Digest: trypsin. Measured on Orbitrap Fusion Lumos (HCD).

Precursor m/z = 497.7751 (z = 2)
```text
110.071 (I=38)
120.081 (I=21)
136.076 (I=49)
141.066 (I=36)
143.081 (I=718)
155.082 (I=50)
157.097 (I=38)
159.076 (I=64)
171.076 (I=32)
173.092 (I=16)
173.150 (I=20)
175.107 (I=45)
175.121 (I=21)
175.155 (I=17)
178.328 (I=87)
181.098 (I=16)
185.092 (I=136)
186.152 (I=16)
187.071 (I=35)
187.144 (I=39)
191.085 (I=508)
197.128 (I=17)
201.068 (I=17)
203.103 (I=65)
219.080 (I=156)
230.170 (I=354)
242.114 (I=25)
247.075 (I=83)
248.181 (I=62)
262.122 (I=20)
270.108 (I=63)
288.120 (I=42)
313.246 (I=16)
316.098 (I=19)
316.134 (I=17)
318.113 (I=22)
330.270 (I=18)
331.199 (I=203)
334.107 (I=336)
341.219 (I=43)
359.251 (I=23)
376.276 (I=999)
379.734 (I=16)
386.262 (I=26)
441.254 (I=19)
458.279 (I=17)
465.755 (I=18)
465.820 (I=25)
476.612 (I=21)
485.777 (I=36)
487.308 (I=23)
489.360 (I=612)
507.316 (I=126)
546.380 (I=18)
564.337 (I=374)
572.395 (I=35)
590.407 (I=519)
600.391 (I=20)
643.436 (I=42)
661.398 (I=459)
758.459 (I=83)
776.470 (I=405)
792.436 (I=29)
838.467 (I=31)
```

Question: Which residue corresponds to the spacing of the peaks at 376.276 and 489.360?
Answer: Measured gap 113.084 versus residue mass 113.084: a match to leucine or isoleucine (L/I).

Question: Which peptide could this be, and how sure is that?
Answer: SMDATLK[TMT6plex] (probable)

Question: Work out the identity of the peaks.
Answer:
m/z 155.082: int AT-H2O
m/z 159.076: int DA-CO
m/z 173.092: int AT
m/z 187.071: int DA
m/z 191.085: a2
m/z 201.068: b2-H2O
m/z 219.080: b2
m/z 230.170: cleaved tag
m/z 247.075: int MD
m/z 270.108: int DAT-H2O
m/z 288.120: int DAT
m/z 316.098: b3-H2O
m/z 318.113: int MDA
m/z 334.107: b3
m/z 359.251: y1-NH3
m/z 376.276: y1
m/z 379.734: y5-H2O++
m/z 489.360: y2
m/z 572.395: y3-H2O
m/z 590.407: y3
m/z 643.436: y4-H2O
m/z 758.459: y5-H2O
m/z 776.470: y5

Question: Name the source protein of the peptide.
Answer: Charged multivesicular body protein 1b (CHMP1B, Q7LBR1), residues 98 to 104.

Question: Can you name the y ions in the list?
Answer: y1, y2, y3 and y5.

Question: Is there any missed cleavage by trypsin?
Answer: It has none.

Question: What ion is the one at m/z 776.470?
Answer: That peak, m/z 776.470, is y5: the last 5 residues (DATLK), charge 1+.